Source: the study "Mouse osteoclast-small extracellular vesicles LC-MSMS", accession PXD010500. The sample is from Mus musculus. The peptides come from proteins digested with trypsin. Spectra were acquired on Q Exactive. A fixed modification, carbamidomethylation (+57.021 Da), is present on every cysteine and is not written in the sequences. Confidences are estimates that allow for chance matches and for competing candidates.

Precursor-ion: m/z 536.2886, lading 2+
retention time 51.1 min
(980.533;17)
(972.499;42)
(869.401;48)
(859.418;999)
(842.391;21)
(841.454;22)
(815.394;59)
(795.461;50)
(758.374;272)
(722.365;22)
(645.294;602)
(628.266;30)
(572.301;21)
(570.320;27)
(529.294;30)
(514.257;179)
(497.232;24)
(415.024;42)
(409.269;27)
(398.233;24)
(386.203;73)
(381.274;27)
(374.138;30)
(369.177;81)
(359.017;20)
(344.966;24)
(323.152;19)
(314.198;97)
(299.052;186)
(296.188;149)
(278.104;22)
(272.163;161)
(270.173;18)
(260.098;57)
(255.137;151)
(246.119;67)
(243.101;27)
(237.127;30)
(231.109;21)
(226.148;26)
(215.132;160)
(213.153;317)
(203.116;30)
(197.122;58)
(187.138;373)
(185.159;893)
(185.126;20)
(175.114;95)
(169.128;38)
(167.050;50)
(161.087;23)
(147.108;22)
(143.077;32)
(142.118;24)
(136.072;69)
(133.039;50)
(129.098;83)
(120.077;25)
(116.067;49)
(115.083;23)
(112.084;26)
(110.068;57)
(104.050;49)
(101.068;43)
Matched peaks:
722.37  y6
859.42  y7
972.50  y8
842.39  y7-17
Sequence: VIHGVFM[+15.9949]PR - less likely, 35%
Precursor neutral mass: 1070.563 Da